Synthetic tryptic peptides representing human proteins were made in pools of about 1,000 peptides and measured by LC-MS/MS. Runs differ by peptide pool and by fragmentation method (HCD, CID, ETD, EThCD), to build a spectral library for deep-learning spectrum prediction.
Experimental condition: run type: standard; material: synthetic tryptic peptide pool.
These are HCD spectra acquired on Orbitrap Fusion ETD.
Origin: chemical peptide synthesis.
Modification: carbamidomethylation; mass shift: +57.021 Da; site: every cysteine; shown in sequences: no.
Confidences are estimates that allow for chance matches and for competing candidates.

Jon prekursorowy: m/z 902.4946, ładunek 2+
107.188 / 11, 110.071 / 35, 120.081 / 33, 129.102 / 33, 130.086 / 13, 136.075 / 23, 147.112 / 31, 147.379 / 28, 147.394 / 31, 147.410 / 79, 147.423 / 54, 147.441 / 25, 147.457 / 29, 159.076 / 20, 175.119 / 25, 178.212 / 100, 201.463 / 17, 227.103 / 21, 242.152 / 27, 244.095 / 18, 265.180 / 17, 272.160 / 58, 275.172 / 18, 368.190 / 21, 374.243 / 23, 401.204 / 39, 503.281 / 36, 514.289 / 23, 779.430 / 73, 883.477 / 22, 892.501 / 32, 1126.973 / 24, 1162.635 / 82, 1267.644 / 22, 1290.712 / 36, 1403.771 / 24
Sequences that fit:
#1 ASLELQGNVIYLEVQK | highly likely
#2 SALELQGNVIYLEVQK | less likely
The fragments do not clearly separate these candidates.
Modifications: none
Intensity explained: 49%
Bond coverage: 11 of 15
Precursor neutral mass: 1802.975 Da
Matched peaks for the first candidate: 129.102 y1-H2O; 130.086 y1-NH3; 136.075 immonium Y; 147.112 y1; 159.076 b2; 242.152 internal LQ; 272.160 b3; 275.172 y2; 374.243 y3; 401.204 b4; 503.281 y4; 514.289 b5; 779.430 y6; 892.501 y7; 1162.635 y10; 1290.712 y11; 1403.771 y12